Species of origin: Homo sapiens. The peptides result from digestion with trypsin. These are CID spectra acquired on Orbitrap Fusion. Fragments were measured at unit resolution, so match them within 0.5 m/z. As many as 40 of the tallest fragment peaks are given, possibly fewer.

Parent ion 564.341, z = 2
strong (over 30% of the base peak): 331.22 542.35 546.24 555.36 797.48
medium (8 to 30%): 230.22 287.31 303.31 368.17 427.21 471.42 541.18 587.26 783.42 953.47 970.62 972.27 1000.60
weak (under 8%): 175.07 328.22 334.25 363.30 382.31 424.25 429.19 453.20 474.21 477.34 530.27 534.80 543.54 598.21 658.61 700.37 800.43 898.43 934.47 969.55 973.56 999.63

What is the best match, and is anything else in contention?
(tmt)-TPLGGQK(ac)R - near certain

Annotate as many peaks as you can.
y1	175.07
a1	303.31
y2-NH3	328.22
b1	331.22
y4	530.27
b3	541.18
precursor-H2O^2	555.36
y5	587.26
b4	598.21
y6	700.37
b6	783.42
y7	797.48
b7	953.47